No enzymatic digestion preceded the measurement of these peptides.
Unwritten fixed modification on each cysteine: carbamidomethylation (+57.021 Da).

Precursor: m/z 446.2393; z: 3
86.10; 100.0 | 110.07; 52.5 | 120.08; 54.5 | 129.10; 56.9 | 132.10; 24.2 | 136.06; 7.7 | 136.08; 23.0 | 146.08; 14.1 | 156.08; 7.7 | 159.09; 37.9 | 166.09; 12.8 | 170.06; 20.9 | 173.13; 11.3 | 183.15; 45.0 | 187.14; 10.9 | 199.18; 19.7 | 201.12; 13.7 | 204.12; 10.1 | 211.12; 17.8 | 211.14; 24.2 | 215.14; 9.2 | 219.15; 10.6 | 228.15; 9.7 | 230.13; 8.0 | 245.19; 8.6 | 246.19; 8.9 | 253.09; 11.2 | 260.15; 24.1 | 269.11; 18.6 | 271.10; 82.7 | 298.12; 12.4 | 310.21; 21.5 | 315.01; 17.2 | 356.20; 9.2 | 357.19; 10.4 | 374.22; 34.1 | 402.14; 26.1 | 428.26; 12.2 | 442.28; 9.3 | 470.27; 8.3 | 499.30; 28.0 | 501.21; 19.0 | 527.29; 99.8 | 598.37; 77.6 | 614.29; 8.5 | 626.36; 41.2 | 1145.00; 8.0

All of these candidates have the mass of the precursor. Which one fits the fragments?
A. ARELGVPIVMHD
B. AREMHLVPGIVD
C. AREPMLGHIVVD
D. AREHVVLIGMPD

Choose A, ARELGVPIVMHD. Compare the matched b and y ions: 9 for A, 2 for B, 2 for C and 2 for D.

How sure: 99%
Matched peaks: 86.10 Imm-L/I, 110.07 Imm-H, 183.15 int(PI-CO), 211.12 b2-NH3, 211.14 int(PI), 228.15 b2, 253.09 y2-H2O, 269.11 int(MH), 271.10 y2, 310.21 int(VPI), 357.19 b3, 402.14 y3, 442.28 a4, 470.27 b4, 499.30 a5, 501.21 y4, 527.29 b5, 598.37 a6, 614.29 y5, 626.36 b6